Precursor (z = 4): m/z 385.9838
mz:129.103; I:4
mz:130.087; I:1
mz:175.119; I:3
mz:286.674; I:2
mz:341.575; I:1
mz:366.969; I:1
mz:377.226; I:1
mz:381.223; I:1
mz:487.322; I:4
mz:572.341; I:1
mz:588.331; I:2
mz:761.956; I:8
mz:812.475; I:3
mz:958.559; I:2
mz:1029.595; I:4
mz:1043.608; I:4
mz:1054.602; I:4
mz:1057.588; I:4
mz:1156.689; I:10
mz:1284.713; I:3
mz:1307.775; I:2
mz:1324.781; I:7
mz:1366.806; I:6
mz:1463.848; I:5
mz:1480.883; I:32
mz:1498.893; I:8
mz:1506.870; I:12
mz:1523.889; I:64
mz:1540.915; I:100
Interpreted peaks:
175.119,y1 +R
487.322,y3 +RR
812.475,b6
1054.602,b8 +IE
1366.806,b10 +RR
1540.915,p
Ranking: {"RRLKEEIERRR": 0.90}
Chemical formula: C63H117N27O18 | Calculated monoisotopic mass: 1539.9070 Da | Precursor error: -0.6 ppm | Matched intensity: 40% | Backbone bonds with an ion: 3 of 10 | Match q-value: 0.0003 | Protein: Caldesmon (CALD1, Q05682) | Position in protein: 602-612 | Order not shown by the fragments: R1-E6, I7-E8

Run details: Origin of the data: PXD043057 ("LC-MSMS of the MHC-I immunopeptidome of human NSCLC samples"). The sample under study is from Homo sapiens. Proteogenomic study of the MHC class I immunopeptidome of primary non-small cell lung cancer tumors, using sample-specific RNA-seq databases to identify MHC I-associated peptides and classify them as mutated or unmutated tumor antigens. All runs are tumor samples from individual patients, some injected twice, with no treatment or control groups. Sample details: material: lung tumor tissue; clinical group: non-small cell lung carcinoma; extract: MHC class I immunoprecipitation (W6/32), eluted peptides. No enzymatic digestion preceded the measurement of these peptides. These spectra were measured on orbitrap.